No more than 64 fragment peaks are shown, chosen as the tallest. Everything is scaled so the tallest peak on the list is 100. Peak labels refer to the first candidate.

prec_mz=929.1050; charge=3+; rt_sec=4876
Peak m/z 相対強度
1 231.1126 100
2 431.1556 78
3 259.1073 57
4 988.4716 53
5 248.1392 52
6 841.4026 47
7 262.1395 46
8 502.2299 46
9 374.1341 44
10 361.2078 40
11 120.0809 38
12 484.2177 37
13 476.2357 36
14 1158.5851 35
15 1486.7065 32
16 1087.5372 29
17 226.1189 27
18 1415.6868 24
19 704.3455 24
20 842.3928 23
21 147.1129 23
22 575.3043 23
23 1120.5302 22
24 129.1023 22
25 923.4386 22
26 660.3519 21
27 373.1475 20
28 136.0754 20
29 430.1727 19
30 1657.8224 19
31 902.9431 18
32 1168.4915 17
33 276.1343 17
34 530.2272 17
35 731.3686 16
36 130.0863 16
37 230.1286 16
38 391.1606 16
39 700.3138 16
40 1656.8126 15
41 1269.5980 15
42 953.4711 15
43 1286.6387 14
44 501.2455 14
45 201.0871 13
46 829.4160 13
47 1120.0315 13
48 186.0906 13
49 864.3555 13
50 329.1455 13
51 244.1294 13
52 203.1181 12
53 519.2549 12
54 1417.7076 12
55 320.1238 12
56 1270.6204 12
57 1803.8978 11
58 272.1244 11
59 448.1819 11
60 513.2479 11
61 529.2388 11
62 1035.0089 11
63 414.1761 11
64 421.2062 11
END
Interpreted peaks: y1 147.1129, y2 262.1395, y3 361.2078, y4 476.2357, y5 575.3043, y6 704.3455, y7 841.4026, y7²⁺ 421.2062, y8 988.4716, y9 1087.5372, y10 1158.5851, y11 1286.6387, y12 1415.6868, y13 1486.7065, y15 1656.8126, y16 1803.8978, y20²⁺ 1120.0315, b2 276.1343, b3 391.1606, b4 448.1819, y1-H2O 129.1023, y1-NH3 130.0863, y2-H2O 244.1294, y11-NH3 1269.5980, b2-NH3 259.1073, b3-H2O 373.1475, b3-NH3 374.1341, b4-H2O 430.1727, b4-NH3 431.1556, b5-H2O 529.2388, b5-NH3 530.2272, b8-NH3 864.3555, b11-H2O 1168.4915, a2 248.1392, p-NH3³⁺ 923.4386, internal-AE 201.0871, internal-DGV 272.1244, internal-FDG 320.1238, internal-AEQ 329.1455, internal-FHE 414.1761, internal-VFHE 513.2479, imm F 120.0809, imm Y 136.0754, y7 13C 842.3928, y20²⁺ 13C 1120.5302, y11-NH3 13C 1270.6204, y15 13C 1657.8224
Possible peptides:
- QFDGVGNYTFGLAEQAVFHEVDVDK	0.99
Modified residues: none | Calculated monoisotopic mass: 2784.3031 Da | Matched intensity: 74% | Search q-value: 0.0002 | Protein match: Large ribosomal subunit protein uL5 (rplE, P9WH83) | Protein positions: 128-152 | Species: Mycobacterium tuberculosis | Observed mass: 2784.293 Da | Order not shown by the fragments: Q1-F2, G6-T9, G11-L12

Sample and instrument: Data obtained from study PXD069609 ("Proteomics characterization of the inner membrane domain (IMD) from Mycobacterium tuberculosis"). The sample is from Mycobacterium tuberculosis TBR27. Conditions of this sample: material: inner membrane domain fraction; medium: Middlebrook 7H9 with OADC. Enzyme used for proteolysis: trypsin. The measurements were made on Q Exactive.